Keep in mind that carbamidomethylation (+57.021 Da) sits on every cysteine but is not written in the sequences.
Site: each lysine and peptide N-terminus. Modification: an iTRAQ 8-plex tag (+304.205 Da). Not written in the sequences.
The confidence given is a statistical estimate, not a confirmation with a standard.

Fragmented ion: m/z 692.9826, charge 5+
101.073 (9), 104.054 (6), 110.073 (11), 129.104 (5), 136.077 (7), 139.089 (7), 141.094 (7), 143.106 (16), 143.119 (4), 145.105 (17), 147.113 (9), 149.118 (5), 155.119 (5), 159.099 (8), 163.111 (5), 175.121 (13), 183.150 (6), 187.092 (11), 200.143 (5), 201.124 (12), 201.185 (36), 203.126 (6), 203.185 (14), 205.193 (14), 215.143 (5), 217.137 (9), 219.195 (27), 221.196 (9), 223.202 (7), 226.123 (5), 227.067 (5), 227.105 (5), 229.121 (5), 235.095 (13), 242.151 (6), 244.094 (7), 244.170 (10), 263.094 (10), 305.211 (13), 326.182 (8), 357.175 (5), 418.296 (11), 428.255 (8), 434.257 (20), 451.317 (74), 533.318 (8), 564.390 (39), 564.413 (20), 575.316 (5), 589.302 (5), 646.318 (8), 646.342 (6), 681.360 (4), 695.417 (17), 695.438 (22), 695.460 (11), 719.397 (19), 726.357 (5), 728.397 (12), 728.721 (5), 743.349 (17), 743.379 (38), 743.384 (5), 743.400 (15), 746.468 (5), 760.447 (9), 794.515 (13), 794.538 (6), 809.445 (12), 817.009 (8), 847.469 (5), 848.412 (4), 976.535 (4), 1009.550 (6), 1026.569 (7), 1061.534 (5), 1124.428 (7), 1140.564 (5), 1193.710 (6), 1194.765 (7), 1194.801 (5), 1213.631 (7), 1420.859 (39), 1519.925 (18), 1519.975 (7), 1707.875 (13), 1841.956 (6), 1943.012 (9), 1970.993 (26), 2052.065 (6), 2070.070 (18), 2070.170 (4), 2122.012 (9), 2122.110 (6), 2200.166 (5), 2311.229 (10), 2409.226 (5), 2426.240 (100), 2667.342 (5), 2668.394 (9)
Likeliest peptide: EVADEVTRPRPTGEEVLQDIQVMLK, 99%
Theoretical neutral mass: 3459.8857 Da
Precursor mass error: -2.6 ppm
Bond coverage: 13 of 24
Species: Felis catus
Order not fixed by the main ion series: A3-D4, E5-E14, I20-Q21
Ion assignments: y1 = 451.317, y2 = 564.413, y3 = 695.438, y4 = 794.515, b1 = 434.257, b2 = 533.318, b4 = 719.397, b14 = 1841.956, b15 = 1970.993, b16 = 2070.070, b17(3+) = 728.397, b18 = 2311.229, b19 = 2426.240, b19(2+) = 1213.631, b21 = 2667.342, b16-H2O = 2052.065, b19-NH3 = 2409.226, a15 = 1943.012, internal-LQD = 357.175, M immonium = 104.054, tag ion = 305.211

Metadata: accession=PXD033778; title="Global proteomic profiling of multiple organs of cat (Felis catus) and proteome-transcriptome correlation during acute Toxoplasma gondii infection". The analysed material came from Felis catus. Sample details: time: 7 days post-infection. The proteins underwent trypsin digestion. Measurements were performed with TripleTOF 5600 as the instrument.